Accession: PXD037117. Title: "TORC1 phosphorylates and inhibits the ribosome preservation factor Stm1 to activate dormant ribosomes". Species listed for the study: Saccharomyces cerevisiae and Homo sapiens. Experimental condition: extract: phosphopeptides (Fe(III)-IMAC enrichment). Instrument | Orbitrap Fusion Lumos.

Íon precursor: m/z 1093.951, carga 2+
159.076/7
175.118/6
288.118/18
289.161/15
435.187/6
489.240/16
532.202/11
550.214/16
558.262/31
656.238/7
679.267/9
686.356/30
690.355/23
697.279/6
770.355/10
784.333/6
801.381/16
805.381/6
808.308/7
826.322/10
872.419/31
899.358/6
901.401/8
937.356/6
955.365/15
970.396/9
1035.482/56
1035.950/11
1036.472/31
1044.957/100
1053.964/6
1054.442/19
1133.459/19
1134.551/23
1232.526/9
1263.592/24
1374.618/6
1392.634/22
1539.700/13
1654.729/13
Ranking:
1) TGEFDFEEVYADKS[Phospho]AENR | high
Calculated mass: 2185.8841 Da | Explained intensity: 93% | Precursor neutral mass: 2185.887 Da | Stretches of unproven order: T1-G2, A15-E16
Marked peaks:
y1 +R 175.118
y2 +N 289.161
y4 +AE 489.240
y5 +S[Phospho] 656.238
y6 +K 784.333
y7 +D 899.358
y8 +A 970.396
y9 +Y 1133.459
y10 +V 1232.526
b2 +TG 159.076
b3 +E 288.118
b4 +F 435.187
b5 +D 550.214
b6 +F 697.279
b7 +E 826.322
b8 +E 955.365
b9 +V 1054.442
y5-H3PO4 558.262
y6-H3PO4 686.356
y7-H3PO4 801.381
y8-H3PO4 872.419
y9-H3PO4 1035.482
y10-H3PO4 1134.551
y11-H3PO4 1263.592
y12-H3PO4 1392.634
y13-H3PO4 1539.700
y13-H3PO4^2+ 770.355
y14-H3PO4 1654.729
y15-H3PO4^2+ 901.401
b5-H2O 532.202
b6-H2O 679.267
b7-H2O 808.308
b8-H2O 937.356
prec-H3PO4^2+ 1044.957
y9-H3PO4 isotope 1036.472